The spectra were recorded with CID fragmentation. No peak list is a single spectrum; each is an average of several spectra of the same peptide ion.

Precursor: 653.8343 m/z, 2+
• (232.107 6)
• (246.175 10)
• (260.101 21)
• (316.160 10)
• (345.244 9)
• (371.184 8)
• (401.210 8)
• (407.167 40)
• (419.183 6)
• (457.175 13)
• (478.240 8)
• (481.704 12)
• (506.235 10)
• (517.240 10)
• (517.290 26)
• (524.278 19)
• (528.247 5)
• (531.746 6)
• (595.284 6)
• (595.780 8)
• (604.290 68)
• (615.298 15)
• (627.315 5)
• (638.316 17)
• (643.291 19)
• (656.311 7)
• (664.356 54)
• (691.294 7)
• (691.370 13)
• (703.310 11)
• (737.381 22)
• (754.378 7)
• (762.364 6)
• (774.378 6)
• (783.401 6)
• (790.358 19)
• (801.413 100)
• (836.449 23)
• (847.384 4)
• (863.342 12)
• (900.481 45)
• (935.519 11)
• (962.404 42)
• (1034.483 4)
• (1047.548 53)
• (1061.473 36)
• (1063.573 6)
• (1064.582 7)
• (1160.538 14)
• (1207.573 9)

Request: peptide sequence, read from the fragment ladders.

Precursor: m/z 653.8343; charge: 2+; neutral mass: 1305.654 Da.

Stepping through the y ions from the C-terminus, beginning from water plus a proton (19.018):
y2 246.175: +227.157 = a gap that fits A + R, or K + V (order open)
y3 345.244: +99.069 = V
y5 517.290: +172.046 = a gap that fits D + G (order open)
y6 664.356: +147.066 = F
y7 801.413: +137.057 = H
y8 900.481: +99.068 = V
y9 1047.548: +147.067 = F
y 1207.573: +160.025 = a gap that fits C + G (order open)
Step from the last y ion to MH+: 99.09 = V

Start at 1.007 (a proton) and follow the b series from the N-terminus:
b2 260.101: +259.094 = a gap that fits C + R, or M + Q (order open)
b3 407.167: +147.066 = F
b4 506.235: +99.068 = V
b5 643.291: +137.056 = H
b6 790.358: +147.067 = F
b7 847.384: +57.026 = G
b8 962.404: +115.020 = D
b9 1061.473: +99.069 = V
b10 1160.538: +99.065 = V
Gap between the last b ion and the whole peptide (MH+, less water): 128.11 = K

So far the sequence reads V{160.025}FVHFGDVVK, with masses in place of the unread parts.

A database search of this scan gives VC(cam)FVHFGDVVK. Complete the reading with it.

Gap 160.025 -> C(cam) (160.031)
Total: 1305.654 Da calculated, 1305.654 Da from the precursor.

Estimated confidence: 0.99
Explained peaks: y(7) = 801.413, y(10)^2 = 604.290, y(6) = 664.356, y(9) = 1047.548, y(8) = 900.481, b(8) = 962.404, b(3) = 407.167, b(9) = 1061.473, y(5) = 517.290, b(2) = 260.101, b(5) = 643.291, b(6) = 790.358, y(9)^2 = 524.278, a(5) = 615.298, b(10) = 1160.538, int(HFGD) = 457.175, b(8)^2 = 481.704, y(2) = 246.175, b(4) = 506.235, y(10) = 1207.573, y(3) = 345.244, a(4) = 478.240, y(7)^2 = 401.210, int(GDVV) = 371.184, y(10)-NH3^2 = 595.780, a(6) = 762.364, a(2) = 232.107, y(10)-H2O^2 = 595.284, int(FGDV) = 419.183, y(7)-H2O = 783.401, b(7) = 847.384